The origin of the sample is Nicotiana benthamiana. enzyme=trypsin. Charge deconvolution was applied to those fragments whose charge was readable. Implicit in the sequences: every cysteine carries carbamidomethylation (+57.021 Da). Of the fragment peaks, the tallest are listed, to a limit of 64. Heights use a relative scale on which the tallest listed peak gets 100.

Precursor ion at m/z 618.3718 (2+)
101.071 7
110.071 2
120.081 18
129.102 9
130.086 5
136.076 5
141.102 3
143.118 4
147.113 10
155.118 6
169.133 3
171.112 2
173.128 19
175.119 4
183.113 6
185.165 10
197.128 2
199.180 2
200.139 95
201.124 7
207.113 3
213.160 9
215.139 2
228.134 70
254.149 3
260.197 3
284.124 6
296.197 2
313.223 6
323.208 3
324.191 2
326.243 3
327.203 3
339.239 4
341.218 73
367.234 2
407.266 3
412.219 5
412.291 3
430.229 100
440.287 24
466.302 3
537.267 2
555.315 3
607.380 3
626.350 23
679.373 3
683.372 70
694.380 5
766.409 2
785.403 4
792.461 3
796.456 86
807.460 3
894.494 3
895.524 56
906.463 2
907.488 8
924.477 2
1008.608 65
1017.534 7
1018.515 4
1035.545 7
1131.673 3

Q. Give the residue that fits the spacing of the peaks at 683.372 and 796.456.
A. The gap amounts to 113.084; the matching residue is leucine or isoleucine (L/I) at residue mass 113.084.

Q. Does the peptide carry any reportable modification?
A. Yes, list deamidation on Q11.

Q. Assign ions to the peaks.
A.
147.11,y1
430.23,y4
626.35,y6
683.37,y7
796.46,y8
895.52,y9
1008.61,y10
228.13,b2
341.22,b3
440.29,b4
129.10,y1-H2O
130.09,y1-NH3
412.22,y4-H2O
323.21,b3-H2O
324.19,b3-NH3
200.14,a2
313.22,a3
412.29,a4
143.12,internal IG-CO
169.13,internal PV-CO
171.11,internal IG
185.17,internal LV-CO
197.13,internal PV
213.16,internal LV
254.15,internal GPV
284.12,internal PGQ[+0.9840]
326.24,internal ILV
367.23,internal VIGP

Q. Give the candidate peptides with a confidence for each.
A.
- NILVIGPVPGQ[+0.9840]K (0.95)

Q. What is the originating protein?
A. Cytochrome f (petA, Q3C1I8, Nicotiana sylvestris), residues 146 to 157.

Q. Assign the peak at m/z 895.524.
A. The peak at m/z 895.524 comes from y9, that is, the last 9 residues (VIGPVPGQK), charge 1+.